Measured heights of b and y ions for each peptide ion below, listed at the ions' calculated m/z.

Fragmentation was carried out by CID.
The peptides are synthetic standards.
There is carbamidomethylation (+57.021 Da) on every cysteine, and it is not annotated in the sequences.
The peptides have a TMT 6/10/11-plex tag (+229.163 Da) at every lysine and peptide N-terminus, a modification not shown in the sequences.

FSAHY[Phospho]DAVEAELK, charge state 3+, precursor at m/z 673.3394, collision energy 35
<pre>
  [336.687, 20] b4(2+)
  [345.223, 40] y4(2+)
  [376.276, 540] y1
  [377.239, 130] b1
  [458.202, 80] b5(2+)
  [459.279, 30] y6(2+)
  [464.271, 30] b2
  [489.360, 390] y2
  [494.797, 10] y7(2+)
  [515.715, 350] b6(2+)
  [535.308, 40] b3
  [551.234, 1000] b7(2+)
  [600.768, 420] b8(2+)
  [618.402, 360] y3
  [665.289, 320] b9(2+)
  [689.440, 340] y4
  [700.808, 320] b10(2+)
  [742.355, 30] y10(2+)
  [765.329, 940] b11(2+)
  [777.874, 10] y11(2+)
  [818.482, 320] y5
  [821.871, 470] b12(2+)
  [915.396, 60] b5
  [917.551, 60] y6
  [988.588, 60] y7
  [1030.423, 20] b6
  [1101.460, 40] b7
  [1103.615, 20] y8
  [1200.529, 40] b8
</pre>

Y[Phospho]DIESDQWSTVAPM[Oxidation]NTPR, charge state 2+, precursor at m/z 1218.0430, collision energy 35
<pre>
  [373.219, 20] y3
  [473.200, 80] b1
  [487.262, 40] y4
  [501.755, 20] y9(2+)
  [545.271, 20] y10(2+)
  [588.227, 370] b2
  [634.298, 20] y5
  [638.311, 20] y11(2+)
  [701.311, 100] b3
  [702.340, 40] y12(2+)
  [731.350, 500] y6
  [759.854, 10] y13(2+)
  [802.388, 510] y7
  [803.370, 140] y14(2+)
  [830.353, 280] b4
  [867.891, 40] y15(2+)
  [901.456, 90] y8
  [917.385, 40] b5
  [924.433, 20] y16(2+)
  [1002.504, 150] y9
  [1032.412, 1000] b6
  [1089.536, 200] y10
  [1160.471, 600] b7
  [1275.615, 130] y11
  [1346.550, 240] b8
  [1403.674, 400] y12
  [1433.582, 30] b9
  [1518.701, 60] y13
  [1534.630, 10] b10
  [1605.733, 180] y14
  [1633.698, 130] b11
  [1704.736, 620] b12
  [1734.775, 60] y15
  [1801.788, 10] b13
  [1847.859, 160] y16
  [1948.824, 20] b14
  [1962.886, 20] y17
</pre>

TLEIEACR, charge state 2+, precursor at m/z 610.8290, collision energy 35
<pre>
  [175.119, 100] y1
  [331.218, 220] b1
  [335.150, 20] y2
  [389.182, 80] y6(2+)
  [406.187, 720] y3
  [444.302, 140] b2
  [445.724, 30] y7(2+)
  [535.229, 90] y4
  [573.345, 630] b3
  [648.313, 470] y5
  [686.429, 270] b4
  [777.356, 240] y6
  [815.471, 1000] b5
  [886.508, 340] b6
  [890.440, 400] y7
  [1046.539, 310] b7
</pre>

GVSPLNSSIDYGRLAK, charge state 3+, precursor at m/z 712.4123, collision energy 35
<pre>
  [287.192, 50] b1
  [358.753, 50] y4(2+)
  [376.276, 110] y1
  [386.260, 70] b2
  [387.263, 20] y5(2+)
  [447.313, 110] y2
  [468.795, 1000] y6(2+)
  [473.292, 120] b3
  [526.309, 30] y7(2+)
  [560.397, 170] y3
  [570.345, 20] b4
  [582.851, 30] y8(2+)
  [626.367, 20] y9(2+)
  [669.883, 60] y10(2+)
  [683.429, 90] b5
  [726.904, 50] y11(2+)
  [773.519, 20] y5
  [783.446, 20] y12(2+)
  [788.420, 100] b13(2+)
  [797.472, 50] b6
  [831.972, 210] y13(2+)
  [844.962, 20] b14(2+)
  [875.488, 240] y14(2+)
  [880.481, 50] b15(2+)
  [884.504, 30] b7
  [925.023, 70] y15(2+)
  [936.583, 80] y6
  [971.536, 40] b8
  [1051.610, 20] y7
  [1084.620, 30] b9
  [1164.694, 10] y8
  [1199.647, 390] b10
  [1251.726, 10] y9
  [1338.758, 10] y10
</pre>

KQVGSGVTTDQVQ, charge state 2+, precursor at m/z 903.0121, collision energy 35
<pre>
  [508.319, 40] b6(2+)
  [557.853, 70] b7(2+)
  [587.428, 50] b1
  [608.377, 70] b8(2+)
  [658.901, 80] b9(2+)
  [715.487, 80] b2
  [716.414, 1000] b10(2+)
  [780.443, 1000] b11(2+)
  [814.555, 50] b3
  [829.978, 980] b12(2+)
  [847.416, 10] y8
  [871.577, 300] b4
  [958.609, 30] b5
  [991.469, 20] y10
  [1015.630, 20] b6
  [1114.698, 110] b7
  [1215.746, 40] b8
  [1316.794, 20] b9
  [1431.821, 30] b10
</pre>